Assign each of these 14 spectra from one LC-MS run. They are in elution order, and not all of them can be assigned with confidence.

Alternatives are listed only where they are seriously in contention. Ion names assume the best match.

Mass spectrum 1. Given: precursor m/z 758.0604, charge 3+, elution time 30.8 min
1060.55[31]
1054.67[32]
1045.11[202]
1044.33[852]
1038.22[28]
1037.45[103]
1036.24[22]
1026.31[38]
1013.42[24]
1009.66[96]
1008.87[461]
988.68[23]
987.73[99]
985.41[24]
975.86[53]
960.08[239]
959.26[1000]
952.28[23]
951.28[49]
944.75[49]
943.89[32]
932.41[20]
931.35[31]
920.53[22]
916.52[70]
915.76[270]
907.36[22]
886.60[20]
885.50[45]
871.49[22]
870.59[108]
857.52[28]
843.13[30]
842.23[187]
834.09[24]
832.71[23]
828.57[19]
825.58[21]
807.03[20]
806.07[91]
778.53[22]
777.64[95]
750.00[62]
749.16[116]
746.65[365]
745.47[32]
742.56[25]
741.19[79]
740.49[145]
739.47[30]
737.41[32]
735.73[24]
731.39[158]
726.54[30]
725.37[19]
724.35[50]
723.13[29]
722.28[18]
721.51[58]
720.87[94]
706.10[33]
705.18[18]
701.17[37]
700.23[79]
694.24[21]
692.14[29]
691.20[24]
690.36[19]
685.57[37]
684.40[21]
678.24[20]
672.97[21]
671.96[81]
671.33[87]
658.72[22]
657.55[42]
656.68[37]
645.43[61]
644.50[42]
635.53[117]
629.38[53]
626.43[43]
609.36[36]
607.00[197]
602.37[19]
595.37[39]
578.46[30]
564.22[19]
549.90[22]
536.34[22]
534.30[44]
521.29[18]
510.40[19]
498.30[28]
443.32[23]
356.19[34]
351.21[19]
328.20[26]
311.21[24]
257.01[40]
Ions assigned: 356.19 (b4); 607.00 (y12^2); 671.33 (y13^2); 720.87 (y14^2); 731.39 (y7); 777.64 (y15^2); 842.23 (y16^2); 885.50 (y9); 886.60 (y9 13C); 915.76 (y17^2); 959.26 (y18^2); 1008.87 (y19^2); 1044.33 (y20^2); 1060.55 (b10)
Leading candidate: GQAVSFEIVEGNRGPQAANVTK
Posterior probability: 99%
Not ruled out: n/a
Modified residues: none
Matched intensity: 46%
Bond coverage: 11 of 21
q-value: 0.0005
Residues the ladder does not order: G1-Q2, G11-R13, G14-P15, Q16-K22

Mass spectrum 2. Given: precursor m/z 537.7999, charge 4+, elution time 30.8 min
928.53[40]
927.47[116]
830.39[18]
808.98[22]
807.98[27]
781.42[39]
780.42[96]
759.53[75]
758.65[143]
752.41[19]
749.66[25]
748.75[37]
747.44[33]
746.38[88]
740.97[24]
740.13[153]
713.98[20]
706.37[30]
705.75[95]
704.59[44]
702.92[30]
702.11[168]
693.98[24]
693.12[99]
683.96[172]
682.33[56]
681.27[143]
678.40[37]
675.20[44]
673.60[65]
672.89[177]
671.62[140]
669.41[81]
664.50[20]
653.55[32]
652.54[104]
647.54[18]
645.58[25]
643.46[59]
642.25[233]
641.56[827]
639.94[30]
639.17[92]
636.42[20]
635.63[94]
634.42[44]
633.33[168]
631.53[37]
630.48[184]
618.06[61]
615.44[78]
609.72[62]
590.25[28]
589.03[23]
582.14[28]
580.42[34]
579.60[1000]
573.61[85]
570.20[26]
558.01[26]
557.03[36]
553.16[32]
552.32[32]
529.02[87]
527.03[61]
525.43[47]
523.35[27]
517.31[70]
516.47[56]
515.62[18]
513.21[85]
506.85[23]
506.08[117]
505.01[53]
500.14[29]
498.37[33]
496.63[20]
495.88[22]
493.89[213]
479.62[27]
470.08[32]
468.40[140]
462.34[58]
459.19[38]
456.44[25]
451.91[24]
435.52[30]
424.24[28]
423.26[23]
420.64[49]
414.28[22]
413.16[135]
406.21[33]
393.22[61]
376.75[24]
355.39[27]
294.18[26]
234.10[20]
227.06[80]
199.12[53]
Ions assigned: 199.12 (a2); 227.06 (b2); 234.10 (y2); 406.21 (y4); 413.16 (b4); 414.28 (b4 13C); 468.40 (b14^3); 493.89 (y14^3); 506.08 (b15^3); 579.60 (y17^3); 633.33 (y6); 634.42 (y6 13C); 639.17 (b19^3); 641.56 (y19^3); 642.25 (a7); 652.54 (b13^2); 671.62 (y13^2); 693.12 (b14-H2O^2); 702.11 (b14^2); 740.13 (y14^2); 746.38 (y7); 747.44 (y7 13C); 758.65 (b15^2)
Leading candidate: (+26)-VTADSGIHARPATVLVQTASK
Posterior probability: 85%
Not ruled out: n/a
Modified residues: an acetaldehyde adduct on the N-terminus
Matched intensity: 52%
Bond coverage: 9 of 20
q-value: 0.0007
Residues the ladder does not order: V1-T2, A3-D4, S5-I7, A9-T13, V16-Q17, T18-A19, S20-K21

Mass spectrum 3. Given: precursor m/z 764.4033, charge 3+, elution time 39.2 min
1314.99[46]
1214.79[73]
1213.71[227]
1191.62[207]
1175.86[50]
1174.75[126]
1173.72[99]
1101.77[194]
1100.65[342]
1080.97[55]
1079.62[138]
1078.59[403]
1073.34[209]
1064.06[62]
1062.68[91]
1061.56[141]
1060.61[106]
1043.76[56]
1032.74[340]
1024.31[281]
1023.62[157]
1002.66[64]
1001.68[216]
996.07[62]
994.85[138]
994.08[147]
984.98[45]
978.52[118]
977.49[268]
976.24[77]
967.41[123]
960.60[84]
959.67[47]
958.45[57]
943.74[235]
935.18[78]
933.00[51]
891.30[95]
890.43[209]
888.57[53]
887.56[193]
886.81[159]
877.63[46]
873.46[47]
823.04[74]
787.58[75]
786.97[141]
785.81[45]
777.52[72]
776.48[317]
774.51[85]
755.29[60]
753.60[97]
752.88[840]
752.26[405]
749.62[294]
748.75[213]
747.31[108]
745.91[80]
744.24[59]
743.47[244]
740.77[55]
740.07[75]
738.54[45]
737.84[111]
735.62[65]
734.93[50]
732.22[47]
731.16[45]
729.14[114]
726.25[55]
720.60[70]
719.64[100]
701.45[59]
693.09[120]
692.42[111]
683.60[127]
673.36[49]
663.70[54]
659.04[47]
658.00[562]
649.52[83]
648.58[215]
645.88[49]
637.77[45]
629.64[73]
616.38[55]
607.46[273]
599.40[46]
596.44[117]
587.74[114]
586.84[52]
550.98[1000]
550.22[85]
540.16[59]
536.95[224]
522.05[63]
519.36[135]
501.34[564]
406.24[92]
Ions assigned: 406.24 (y4); 501.34 (b8^2 or y5-H2O); 519.36 (y5); 550.98 (b9^2); 596.44 (y12^2); 607.46 (b10^2); 645.88 (y13^2); 658.00 (b11^2); 692.42 (b12-H2O^2); 749.62 (b13-H2O^2); 776.48 (y8); 777.52 (y8 13C); 786.97 (b14^2); 873.46 (y9-NH3); 887.56 (b7); 888.57 (b7 13C); 890.43 (y9); 891.30 (y9 13C); 943.74 (b17^2); 976.24 (y18^2); 977.49 (y10); 978.52 (y10 13C); 994.08 (b18^2); 1001.68 (b8); 1002.66 (b8 13C); 1032.74 (y19^2); 1060.61 (y11-H2O); 1061.56 (y11-NH3); 1062.68 (y11-NH3 13C); 1073.34 (b20^2 or y20-H2O^2); 1078.59 (y11); 1079.62 (y11 13C); 1100.65 (b9); 1101.77 (b9 13C); 1191.62 (y12); 1213.71 (b10); 1214.79 (b10 13C)
Leading candidate: (cam)-AVIERFNNVLTSNGAEITGTK
Posterior probability: 60%
Not ruled out: n/a

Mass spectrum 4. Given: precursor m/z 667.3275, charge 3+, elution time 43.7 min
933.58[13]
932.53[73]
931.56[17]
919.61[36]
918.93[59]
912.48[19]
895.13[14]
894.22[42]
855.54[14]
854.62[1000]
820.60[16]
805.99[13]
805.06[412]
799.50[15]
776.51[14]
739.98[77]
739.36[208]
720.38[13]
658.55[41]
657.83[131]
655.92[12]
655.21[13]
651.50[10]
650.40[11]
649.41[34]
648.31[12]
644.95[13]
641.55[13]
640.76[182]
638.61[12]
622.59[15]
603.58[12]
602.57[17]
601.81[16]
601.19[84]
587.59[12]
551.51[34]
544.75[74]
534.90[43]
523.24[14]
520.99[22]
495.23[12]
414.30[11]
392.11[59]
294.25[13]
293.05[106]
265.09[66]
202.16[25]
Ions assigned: 265.09 (a2); 293.05 (b2); 392.11 (b3); 534.90 (b8^2); 544.75 (y9^2); 601.19 (y10^2); 640.76 (b10^2); 657.83 (y11^2); 739.36 (y12^2); 805.06 (y13^2); 854.62 (y14^2); 932.53 (y8); 933.58 (y8 13C)
Leading candidate: YEVMYIIRPN(deam)IDEESK
Posterior probability: 98%
Not ruled out: n/a
Modified residues: deamidation on N10
Matched intensity: 77%
Bond coverage: 8 of 15
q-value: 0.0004
Residues the ladder does not order: Y1-E2, P9-N10, I11-K16

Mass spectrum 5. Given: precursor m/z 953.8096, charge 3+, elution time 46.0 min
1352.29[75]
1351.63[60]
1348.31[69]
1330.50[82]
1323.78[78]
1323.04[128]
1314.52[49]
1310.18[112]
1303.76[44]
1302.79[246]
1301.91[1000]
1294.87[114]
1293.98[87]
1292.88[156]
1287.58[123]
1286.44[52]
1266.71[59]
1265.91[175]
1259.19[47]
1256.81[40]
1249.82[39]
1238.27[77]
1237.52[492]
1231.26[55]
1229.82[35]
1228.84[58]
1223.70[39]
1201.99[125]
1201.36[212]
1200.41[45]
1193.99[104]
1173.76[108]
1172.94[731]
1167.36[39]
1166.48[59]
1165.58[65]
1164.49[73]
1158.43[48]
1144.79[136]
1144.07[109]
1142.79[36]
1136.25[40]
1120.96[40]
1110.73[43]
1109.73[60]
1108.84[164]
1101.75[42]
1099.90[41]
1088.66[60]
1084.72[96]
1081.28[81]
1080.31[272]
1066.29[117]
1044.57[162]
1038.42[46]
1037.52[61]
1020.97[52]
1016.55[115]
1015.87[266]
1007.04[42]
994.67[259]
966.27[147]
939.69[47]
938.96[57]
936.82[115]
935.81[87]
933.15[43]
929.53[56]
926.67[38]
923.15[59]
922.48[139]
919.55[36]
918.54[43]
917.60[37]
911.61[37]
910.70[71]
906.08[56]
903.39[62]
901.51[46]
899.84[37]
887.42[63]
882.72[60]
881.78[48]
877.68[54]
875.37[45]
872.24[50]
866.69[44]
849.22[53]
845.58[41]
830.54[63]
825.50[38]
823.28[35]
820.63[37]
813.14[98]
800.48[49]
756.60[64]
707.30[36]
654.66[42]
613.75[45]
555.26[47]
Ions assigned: -
Leading candidate: no reliable match

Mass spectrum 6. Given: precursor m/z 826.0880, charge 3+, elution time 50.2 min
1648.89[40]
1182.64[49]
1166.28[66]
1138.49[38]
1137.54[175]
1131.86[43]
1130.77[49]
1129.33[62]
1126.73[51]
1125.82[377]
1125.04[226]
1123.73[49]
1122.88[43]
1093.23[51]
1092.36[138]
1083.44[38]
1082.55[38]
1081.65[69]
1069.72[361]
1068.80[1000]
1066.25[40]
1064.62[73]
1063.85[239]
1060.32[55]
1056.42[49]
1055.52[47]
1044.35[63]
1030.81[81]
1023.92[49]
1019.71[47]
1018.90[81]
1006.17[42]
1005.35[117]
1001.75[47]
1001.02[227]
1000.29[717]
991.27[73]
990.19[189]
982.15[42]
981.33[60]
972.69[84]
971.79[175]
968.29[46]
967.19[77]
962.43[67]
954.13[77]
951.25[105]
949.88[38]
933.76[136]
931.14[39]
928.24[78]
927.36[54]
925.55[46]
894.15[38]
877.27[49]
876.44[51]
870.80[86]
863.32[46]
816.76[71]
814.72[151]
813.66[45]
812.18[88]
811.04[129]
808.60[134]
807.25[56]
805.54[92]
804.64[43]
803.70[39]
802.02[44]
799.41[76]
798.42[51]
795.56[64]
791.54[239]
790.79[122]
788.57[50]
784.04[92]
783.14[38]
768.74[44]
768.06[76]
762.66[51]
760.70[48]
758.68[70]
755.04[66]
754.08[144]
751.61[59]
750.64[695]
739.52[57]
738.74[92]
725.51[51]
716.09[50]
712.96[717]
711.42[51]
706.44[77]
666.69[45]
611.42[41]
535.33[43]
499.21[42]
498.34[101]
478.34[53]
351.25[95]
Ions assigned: -
Leading candidate: no confident match

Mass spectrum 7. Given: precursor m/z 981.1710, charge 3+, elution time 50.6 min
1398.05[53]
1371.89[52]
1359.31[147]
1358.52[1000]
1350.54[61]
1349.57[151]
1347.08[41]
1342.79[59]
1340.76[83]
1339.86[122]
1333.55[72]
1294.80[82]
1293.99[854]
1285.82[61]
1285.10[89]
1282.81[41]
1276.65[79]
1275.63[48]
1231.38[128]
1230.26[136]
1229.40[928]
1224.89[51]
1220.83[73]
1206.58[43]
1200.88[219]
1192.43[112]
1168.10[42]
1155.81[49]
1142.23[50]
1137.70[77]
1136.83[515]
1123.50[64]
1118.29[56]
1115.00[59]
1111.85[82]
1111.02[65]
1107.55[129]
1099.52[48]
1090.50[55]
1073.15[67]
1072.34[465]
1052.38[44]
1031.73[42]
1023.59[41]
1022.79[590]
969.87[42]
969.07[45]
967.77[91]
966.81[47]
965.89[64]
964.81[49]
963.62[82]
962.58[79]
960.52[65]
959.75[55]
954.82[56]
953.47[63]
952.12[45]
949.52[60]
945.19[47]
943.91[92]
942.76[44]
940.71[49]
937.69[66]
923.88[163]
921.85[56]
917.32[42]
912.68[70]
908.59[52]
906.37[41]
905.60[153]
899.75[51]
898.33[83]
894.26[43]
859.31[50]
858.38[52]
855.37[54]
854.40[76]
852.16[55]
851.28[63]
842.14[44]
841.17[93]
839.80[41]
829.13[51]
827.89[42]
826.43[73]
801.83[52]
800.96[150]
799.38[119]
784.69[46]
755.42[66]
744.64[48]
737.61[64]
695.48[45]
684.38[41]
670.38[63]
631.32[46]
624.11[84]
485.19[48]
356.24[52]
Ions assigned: 356.24 (b3); 485.19 (b4); 799.38 (b7); 800.96 (y22^3); 841.17 (y16^2); 898.33 (b8); 905.60 (y17^2); 943.91 (y26^3); 1022.79 (y19^2); 1072.34 (y20^2); 1136.83 (y21^2); 1200.88 (y22^2); 1229.40 (y23^2); 1282.81 (y12); 1293.99 (y24^2); 1339.86 (y13); 1340.76 (y13 13C); 1358.52 (y25^2)
Leading candidate: (+26)-SLEEGQEVSFEIVEGNRGPQASNVVKL
Posterior probability: 65%
Not ruled out: n/a

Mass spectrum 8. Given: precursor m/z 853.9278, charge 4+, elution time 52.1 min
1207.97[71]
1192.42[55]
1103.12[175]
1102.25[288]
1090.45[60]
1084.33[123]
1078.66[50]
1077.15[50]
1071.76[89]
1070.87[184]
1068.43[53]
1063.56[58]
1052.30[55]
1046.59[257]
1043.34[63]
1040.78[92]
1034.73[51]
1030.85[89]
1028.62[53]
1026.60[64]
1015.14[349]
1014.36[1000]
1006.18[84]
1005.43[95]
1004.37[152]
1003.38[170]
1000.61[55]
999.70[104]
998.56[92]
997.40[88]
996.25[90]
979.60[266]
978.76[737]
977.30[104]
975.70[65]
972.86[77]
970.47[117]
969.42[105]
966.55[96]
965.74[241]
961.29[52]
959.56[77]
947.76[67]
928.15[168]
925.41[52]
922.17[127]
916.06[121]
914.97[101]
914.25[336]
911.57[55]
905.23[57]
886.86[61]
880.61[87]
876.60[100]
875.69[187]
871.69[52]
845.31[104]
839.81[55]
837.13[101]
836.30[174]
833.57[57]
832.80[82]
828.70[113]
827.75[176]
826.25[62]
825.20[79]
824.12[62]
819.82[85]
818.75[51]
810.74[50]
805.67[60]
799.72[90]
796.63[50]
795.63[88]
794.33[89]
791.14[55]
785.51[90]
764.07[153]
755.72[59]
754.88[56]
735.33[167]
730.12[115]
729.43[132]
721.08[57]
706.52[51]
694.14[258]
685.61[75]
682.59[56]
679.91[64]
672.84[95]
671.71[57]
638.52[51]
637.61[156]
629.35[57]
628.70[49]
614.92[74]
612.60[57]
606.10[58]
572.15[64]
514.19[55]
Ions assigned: 637.61 (b10^2); 694.14 (b11^2); 729.43 (b12^2); 764.07 (y12^2); 914.25 (y15^2); 978.76 (y16^2); 1014.36 (y17^2); 1070.87 (y18^2)
Leading candidate: YNQLLRIEDQLAETAQYH(cam)GINSFYNLNK
Posterior probability: 55%
Not ruled out: YNQLLRIEDQLAE(cam)TAQYHGINSFYNLNK - 5%
Localization is not certain.

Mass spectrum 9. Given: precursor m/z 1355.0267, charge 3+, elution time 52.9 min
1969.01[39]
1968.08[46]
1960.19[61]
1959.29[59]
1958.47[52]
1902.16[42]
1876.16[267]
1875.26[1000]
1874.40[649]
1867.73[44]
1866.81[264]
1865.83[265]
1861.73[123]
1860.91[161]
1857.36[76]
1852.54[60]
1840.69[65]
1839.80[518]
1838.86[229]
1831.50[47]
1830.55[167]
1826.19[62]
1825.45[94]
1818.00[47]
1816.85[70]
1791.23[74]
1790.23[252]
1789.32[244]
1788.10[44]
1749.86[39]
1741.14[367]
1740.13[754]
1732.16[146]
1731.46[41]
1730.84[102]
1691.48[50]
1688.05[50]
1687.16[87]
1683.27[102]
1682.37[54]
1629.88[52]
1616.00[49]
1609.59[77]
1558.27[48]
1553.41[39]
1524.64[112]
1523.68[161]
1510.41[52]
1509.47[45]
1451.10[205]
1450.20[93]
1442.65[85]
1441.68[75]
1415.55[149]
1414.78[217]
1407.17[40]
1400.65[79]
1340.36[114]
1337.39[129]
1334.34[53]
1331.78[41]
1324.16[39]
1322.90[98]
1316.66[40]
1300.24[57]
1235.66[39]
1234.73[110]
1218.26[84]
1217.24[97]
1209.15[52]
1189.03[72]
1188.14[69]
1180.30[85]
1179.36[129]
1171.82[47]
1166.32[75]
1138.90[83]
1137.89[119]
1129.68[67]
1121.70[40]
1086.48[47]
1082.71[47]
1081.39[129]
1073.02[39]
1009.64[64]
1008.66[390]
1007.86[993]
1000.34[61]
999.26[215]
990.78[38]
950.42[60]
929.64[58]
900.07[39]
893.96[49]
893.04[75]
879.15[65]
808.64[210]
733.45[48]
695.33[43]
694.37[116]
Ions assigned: 694.37 (b12^2); 808.64 (b14^2); 929.64 (y9); 1007.86 (b18^2); 1081.39 (b19^2); 1137.89 (b20^2); 1217.24 (b22^2); 1234.73 (y12); 1235.66 (y12 13C); 1322.90 (b24^2); 1400.65 (y14-H2O); 1414.78 (b26^2); 1450.20 (b27^2); 1523.68 (b28^2); 1629.88 (y16); 1682.37 (b31^2); 1730.84 (b32-H2O^2); 1740.13 (b32^2); 1788.10 (y18); 1789.32 (b33^2); 1838.86 (b34^2); 1874.40 (b35^2); 1958.47 (b37^2)
Leading candidate: NTMTRRAVEQAELN(deam)GLNDFLTGPNAIAFSTEDVVAPAK selected as M+1
Posterior probability: 75%
Not ruled out: n/a

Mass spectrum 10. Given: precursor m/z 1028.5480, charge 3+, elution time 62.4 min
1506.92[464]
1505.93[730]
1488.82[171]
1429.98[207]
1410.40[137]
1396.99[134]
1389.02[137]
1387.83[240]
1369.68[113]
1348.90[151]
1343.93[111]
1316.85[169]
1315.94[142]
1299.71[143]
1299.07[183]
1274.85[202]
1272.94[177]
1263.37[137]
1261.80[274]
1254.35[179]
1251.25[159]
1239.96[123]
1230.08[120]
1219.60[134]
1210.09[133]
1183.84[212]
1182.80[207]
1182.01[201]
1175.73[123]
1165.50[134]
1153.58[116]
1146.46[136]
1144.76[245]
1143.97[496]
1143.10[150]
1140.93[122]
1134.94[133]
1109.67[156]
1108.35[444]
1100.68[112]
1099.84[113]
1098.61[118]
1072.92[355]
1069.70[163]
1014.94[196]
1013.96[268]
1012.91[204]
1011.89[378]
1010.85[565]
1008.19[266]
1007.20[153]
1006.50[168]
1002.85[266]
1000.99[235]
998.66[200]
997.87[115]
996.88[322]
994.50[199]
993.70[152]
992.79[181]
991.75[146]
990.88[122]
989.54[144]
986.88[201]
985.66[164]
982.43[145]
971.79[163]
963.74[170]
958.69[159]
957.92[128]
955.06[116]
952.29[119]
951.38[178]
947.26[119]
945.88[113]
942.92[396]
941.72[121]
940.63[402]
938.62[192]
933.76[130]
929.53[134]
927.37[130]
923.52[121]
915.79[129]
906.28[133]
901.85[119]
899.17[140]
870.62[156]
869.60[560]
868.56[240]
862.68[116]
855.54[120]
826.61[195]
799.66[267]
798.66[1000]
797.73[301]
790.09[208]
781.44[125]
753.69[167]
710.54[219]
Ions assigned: 753.69 (b14^2); 790.09 (y15^2); 798.66 (y7); 799.66 (y7 13C); 869.60 (y8); 870.62 (y8 13C); 940.63 (y9); 941.72 (y9 13C); 942.92 (b18-H2O^2); 1008.19 (b19^2); 1069.70 (y10); 1072.92 (b20^2); 1108.35 (b21^2); 1143.97 (b22^2); 1146.46 (y22^2); 1182.80 (y11); 1348.90 (b26^2); 1505.93 (b14); 1506.92 (b14 13C)
Leading candidate: IGM(ox)TQVFAENGDLIPVTVIEAAPN(deam)VVLQK
Posterior probability: 20%
Not ruled out: IGM(ox)TQVFAENGDLIPVTVIEAAPNVVLQ(deam)K - 5%
Localization is not certain.

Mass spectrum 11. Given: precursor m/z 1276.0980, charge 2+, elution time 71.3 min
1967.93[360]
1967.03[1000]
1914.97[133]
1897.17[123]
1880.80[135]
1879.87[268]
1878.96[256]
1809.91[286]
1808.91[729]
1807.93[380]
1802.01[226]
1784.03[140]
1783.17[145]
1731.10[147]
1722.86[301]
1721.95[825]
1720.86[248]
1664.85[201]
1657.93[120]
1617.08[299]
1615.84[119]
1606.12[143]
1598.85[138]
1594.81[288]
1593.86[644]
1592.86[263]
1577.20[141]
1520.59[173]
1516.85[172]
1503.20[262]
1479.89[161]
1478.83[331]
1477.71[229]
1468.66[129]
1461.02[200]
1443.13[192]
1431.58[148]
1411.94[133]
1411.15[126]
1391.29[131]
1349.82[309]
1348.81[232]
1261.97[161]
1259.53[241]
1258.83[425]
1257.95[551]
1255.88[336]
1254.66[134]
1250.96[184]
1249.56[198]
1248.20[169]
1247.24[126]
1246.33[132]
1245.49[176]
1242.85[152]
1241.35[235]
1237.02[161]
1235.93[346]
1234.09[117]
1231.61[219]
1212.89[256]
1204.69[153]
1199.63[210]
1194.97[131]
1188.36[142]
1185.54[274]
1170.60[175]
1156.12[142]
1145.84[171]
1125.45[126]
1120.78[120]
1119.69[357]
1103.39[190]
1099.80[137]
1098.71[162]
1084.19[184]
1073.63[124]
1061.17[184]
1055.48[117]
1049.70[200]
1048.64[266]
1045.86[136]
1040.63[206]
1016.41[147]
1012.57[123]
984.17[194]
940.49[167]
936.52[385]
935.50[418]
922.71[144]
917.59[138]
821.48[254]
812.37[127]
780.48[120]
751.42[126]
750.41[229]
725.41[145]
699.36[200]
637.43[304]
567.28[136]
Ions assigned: 637.43 (y5); 750.41 (y6); 751.42 (y6 13C); 821.48 (y7); 984.17 (y19^2); 1040.63 (y20^2); 1049.70 (y9); 1073.63 (b12); 1235.93 (y11); 1237.02 (y11 13C); 1349.82 (y12); 1478.83 (y13); 1479.89 (y13 13C); 1593.86 (y14); 1594.81 (y14 13C); 1598.85 (b17-NH3); 1615.84 (b17); 1664.85 (y15); 1721.95 (y16); 1722.86 (y16 13C); 1802.01 (b19); 1808.91 (y17); 1809.91 (y17 13C); 1914.97 (b20); 1967.03 (y19); 1967.93 (y19 13C)
Leading candidate: GAEITISASGADENDALN(deam)ALEETMK
Posterior probability: 80%
Not ruled out: n/a

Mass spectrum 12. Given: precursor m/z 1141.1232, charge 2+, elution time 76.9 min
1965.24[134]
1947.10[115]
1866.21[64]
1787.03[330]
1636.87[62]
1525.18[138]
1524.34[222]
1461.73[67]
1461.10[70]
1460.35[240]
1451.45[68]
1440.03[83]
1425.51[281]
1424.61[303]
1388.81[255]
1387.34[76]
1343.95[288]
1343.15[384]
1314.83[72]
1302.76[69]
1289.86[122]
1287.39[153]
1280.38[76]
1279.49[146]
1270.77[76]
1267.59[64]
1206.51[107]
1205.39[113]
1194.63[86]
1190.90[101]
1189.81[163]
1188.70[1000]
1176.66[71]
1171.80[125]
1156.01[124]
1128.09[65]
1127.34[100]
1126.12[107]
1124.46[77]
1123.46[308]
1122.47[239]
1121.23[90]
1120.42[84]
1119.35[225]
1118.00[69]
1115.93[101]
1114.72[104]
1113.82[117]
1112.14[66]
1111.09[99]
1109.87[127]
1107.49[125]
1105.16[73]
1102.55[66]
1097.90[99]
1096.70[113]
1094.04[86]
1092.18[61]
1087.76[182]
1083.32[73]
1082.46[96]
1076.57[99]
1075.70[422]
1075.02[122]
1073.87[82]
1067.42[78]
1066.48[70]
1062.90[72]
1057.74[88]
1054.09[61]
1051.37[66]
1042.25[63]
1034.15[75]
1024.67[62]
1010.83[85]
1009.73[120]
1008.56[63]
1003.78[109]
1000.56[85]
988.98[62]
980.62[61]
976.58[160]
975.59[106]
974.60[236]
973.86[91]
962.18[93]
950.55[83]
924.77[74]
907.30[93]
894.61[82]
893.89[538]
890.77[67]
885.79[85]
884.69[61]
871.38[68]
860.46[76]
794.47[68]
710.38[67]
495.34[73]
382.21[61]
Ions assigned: 382.21 (b3); 495.34 (b4); 794.47 (b7); 860.46 (y8); 893.89 (y17^2 or b8); 950.55 (y18^2); 974.60 (y9); 975.59 (y9 13C); 976.58 (b9-H2O); 1075.70 (b10-H2O); 1076.57 (b10-H2O 13C); 1087.76 (y10); 1176.66 (b11-H2O); 1188.70 (y11); 1189.81 (y11 13C); 1194.63 (b11); 1270.77 (y12-NH3); 1289.86 (b12-H2O); 1388.81 (y13); 1787.03 (y17); 1866.21 (b17); 1947.10 (b18-H2O); 1965.24 (b18)
Leading candidate: (+26)-LLEIPSDVTVTLNDNNTVAVK
Posterior probability: 85%
Not ruled out: n/a
Modified residues: an acetaldehyde adduct on the N-terminus
Matched intensity: 35%
Bond coverage: 10 of 20
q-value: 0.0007
Residues the ladder does not order: L1-E3, P5-D7, T9-V10, D14-T17, A19-K21

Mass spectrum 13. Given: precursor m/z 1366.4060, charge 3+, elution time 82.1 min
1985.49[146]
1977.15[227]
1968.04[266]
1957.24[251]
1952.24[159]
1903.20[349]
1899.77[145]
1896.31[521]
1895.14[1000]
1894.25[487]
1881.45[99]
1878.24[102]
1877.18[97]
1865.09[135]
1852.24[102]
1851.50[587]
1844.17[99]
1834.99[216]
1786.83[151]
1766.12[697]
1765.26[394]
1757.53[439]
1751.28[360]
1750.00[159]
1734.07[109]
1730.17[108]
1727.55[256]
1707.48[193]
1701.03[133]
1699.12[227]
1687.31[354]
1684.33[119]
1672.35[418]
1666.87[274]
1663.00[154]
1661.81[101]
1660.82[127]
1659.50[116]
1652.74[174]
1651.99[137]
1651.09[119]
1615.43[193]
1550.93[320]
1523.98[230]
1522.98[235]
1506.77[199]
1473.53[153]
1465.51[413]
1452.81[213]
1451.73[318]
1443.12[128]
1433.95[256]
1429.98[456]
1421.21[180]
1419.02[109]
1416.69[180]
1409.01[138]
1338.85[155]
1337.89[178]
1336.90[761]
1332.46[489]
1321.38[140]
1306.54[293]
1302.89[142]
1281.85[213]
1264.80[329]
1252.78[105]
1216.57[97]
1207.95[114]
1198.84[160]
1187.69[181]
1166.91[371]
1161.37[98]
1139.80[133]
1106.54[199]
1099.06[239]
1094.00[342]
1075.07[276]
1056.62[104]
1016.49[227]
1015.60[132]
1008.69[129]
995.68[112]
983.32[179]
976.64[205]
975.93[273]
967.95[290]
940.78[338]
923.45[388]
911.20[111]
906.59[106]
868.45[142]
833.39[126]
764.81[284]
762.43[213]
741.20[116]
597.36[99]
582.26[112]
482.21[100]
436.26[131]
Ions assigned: 1166.91 (y10); 1216.57 (y23^2); 1336.90 (y12); 1337.89 (y12 13C); 1429.98 (y27^2); 1433.95 (y13-H2O); 1451.73 (y13); 1452.81 (y13 13C); 1465.51 (y28^2); 1522.98 (y14); 1523.98 (y14 13C); 1651.99 (y15); 1672.35 (y32^2); 1687.31 (b34^2); 1707.48 (y33^2); 1734.07 (y16-NH3); 1751.28 (y16); 1765.26 (y34^2); 1877.18 (b19-NH3); 1878.24 (b19-NH3 13C); 1894.25 (b19); 1957.24 (y38^2)
Leading candidate: ALIVTADANEAVALSARNIPGVTVVEAN(deam)GINVLDVVNHEK
Posterior probability: 85%
Not ruled out: n/a
Modified residues: deamidation on N28
Matched intensity: 28%
Bond coverage: 15 of 39
Residues the ladder does not order: A1-L2, I3-A6, N9-V12, L14-R17, N18-I19, P20-V24, G29-I30, N31-D34, V35-K40

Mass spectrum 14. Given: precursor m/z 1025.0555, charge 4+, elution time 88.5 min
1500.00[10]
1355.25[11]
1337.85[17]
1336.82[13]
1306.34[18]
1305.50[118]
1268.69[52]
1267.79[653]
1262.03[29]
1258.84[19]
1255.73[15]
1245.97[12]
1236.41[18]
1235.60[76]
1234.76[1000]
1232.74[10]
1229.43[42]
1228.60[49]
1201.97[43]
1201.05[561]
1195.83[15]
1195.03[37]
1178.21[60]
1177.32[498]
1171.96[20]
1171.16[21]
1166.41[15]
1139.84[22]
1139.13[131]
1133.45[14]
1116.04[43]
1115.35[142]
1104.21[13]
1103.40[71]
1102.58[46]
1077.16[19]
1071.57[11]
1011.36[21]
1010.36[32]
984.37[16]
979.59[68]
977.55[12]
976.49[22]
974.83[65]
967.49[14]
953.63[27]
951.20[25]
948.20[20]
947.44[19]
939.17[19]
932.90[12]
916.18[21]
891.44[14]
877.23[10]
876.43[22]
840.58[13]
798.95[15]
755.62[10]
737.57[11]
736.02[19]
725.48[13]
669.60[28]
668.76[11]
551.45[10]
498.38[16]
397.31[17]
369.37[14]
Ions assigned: 1010.36 (y29^3); 1102.58 (y21^2); 1115.35 (y32^3 or b23-H2O^2); 1177.32 (y34^3); 1201.05 (y35^3); 1234.76 (y36^3); 1267.79 (y37^3); 1305.50 (y38^3)
Leading candidate: ALIVTADANEAVALSARNIPGVTVVEAN(deam)GINVLDVVNHEK
Posterior probability: 70%
Not ruled out: ALIVTADANEAVALSARNIPGVTVVEANGINVLDVVNHEK selected as M+1 - 15%

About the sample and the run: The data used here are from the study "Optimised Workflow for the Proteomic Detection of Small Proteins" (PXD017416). Sampled organism(s): Bacillus subtilis subsp. subtilis str. 168. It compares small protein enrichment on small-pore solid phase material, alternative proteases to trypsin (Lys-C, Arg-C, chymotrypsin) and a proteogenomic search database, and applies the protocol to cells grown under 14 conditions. Recorded for this sample: strain: 168 trp+; material: cells (intracellular proteins); extract: Lys-C digest; method: LTQ Orbitrap Elite, CID. Proteins were digested with trypsin. Spectra were acquired by CID fragmentation. Expect fragment mass errors of up to 0.5 m/z.